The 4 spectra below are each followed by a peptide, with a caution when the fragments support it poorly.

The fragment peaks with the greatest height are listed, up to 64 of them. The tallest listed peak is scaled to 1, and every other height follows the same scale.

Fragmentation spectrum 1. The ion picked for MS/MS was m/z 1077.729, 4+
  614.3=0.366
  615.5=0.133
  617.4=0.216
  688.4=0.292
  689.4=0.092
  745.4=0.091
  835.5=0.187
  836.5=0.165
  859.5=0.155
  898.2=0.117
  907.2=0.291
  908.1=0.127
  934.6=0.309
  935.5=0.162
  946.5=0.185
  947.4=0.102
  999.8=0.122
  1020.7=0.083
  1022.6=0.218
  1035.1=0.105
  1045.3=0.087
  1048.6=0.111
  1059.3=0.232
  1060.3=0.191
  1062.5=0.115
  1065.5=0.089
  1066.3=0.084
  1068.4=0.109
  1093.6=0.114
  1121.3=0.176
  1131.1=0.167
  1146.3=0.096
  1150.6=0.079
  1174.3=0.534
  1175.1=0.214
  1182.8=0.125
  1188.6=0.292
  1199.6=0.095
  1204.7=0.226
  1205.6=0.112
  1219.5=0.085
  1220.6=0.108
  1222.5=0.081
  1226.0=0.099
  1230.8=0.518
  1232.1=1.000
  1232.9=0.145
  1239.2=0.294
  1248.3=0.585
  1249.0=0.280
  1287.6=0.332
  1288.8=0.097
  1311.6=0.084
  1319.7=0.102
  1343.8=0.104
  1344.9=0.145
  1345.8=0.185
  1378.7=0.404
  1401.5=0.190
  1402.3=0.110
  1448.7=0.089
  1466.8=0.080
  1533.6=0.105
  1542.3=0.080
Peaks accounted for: -
Suggested sequence: unknown

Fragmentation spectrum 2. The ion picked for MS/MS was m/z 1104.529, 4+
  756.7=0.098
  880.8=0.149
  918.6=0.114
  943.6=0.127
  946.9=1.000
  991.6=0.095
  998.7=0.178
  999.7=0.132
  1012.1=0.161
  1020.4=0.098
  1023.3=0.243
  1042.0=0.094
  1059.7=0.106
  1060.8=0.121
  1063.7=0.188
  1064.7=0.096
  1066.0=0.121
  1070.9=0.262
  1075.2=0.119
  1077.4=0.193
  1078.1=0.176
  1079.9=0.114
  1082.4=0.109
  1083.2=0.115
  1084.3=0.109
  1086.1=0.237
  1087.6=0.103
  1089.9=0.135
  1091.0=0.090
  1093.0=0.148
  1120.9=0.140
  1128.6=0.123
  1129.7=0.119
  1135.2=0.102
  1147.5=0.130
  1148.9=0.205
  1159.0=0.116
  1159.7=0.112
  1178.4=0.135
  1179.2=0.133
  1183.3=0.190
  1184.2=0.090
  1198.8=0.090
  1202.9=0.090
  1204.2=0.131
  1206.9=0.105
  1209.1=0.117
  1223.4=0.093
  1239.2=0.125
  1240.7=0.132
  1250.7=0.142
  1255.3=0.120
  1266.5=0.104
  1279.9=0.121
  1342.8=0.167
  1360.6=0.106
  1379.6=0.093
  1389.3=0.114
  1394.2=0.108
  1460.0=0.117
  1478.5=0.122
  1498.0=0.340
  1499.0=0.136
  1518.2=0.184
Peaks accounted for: -
Suggested sequence: not identified

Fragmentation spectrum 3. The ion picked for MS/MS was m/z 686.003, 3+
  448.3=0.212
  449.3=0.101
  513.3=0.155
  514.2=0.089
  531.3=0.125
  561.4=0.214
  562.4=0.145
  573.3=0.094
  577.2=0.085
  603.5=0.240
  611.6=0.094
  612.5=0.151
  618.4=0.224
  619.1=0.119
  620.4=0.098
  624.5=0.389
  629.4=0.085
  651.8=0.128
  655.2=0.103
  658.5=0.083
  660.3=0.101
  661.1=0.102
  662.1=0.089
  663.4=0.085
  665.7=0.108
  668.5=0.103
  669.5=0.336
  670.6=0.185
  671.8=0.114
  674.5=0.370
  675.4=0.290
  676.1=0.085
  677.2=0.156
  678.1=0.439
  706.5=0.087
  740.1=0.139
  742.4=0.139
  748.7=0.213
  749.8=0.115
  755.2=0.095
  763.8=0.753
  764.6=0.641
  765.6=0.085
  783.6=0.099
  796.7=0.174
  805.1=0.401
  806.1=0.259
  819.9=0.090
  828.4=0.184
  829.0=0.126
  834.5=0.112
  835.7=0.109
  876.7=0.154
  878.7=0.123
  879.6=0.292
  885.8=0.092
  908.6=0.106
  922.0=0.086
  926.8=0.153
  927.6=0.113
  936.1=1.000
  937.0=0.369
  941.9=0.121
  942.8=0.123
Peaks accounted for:
y(3): 448.3
y(4): 561.4
y(5): 674.5
y(6): 834.5
y(13)^2+: 763.8
y(15)^2+: 878.7
b(5): 531.3
b(15)^2+: 805.1
Suggested sequence: SVNTEPDHTGLAC[+57.0215]LLC[+57.0215]IR (65%)

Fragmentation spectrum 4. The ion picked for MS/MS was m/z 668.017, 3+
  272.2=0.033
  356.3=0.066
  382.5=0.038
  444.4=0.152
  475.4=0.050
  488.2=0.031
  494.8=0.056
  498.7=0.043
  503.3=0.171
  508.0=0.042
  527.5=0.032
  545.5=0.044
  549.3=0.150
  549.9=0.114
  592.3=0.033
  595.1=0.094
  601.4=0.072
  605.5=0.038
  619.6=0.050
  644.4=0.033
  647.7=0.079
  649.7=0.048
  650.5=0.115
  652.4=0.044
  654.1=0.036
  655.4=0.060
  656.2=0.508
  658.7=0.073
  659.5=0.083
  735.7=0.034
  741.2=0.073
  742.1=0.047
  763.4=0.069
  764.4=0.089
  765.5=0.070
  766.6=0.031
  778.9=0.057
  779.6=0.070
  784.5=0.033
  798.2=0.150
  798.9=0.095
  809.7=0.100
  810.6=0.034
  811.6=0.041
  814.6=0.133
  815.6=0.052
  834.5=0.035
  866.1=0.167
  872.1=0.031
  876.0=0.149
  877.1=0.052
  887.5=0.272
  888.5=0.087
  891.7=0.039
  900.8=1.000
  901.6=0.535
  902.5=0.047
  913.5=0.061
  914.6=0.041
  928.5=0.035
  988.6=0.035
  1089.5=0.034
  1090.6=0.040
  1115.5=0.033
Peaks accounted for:
y(2): 272.2
y(7): 887.5
y(7)^2+: 444.4
y(8): 988.6
y(9): 1089.5
y(9)^2+: 545.5
y(10)^2+: 595.1
y(16)^2+: 872.1
b(9): 814.6
b(10): 913.5
b(12): 1115.5
b(16)^2+: 809.7
b(17)^2+: 866.1
b(12)-H2O^2+: 549.3
a(6): 503.3
b(9) isotope: 815.6
y(7) isotope: 888.5
Suggested sequence: MGAAAELGLVTTPEEFIPR (90%)
Residues whose order the peaks leave open: M1-A3, A4-L9, P13-F16, P18-R19

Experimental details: The material is from Magallana gigas. The digestion used trypsin. Expect fragment mass errors of up to 0.5 m/z.